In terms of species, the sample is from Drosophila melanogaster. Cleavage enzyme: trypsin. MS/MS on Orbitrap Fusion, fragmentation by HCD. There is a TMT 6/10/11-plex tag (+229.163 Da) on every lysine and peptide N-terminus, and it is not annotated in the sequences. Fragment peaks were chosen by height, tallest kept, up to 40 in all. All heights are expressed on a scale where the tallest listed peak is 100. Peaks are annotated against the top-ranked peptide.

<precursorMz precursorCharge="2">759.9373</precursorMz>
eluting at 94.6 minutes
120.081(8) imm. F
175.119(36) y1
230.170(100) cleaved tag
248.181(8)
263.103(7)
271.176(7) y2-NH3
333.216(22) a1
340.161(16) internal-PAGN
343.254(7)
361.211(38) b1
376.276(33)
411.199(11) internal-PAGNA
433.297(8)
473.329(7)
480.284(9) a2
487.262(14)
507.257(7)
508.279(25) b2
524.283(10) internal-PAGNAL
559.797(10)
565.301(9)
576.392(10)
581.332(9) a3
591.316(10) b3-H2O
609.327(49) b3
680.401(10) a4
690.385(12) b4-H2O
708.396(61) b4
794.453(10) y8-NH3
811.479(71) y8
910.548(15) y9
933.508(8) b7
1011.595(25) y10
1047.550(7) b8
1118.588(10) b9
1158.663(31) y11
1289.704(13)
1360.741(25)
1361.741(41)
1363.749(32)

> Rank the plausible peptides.
1) MFTVPAGNALIR 0.99

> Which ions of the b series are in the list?
b1, b2, b3, b4, b7, b8 and b9.

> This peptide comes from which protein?
UDP-glucuronosyltransferase (Ugt36E1, Q9VJ45), residues 213 to 224.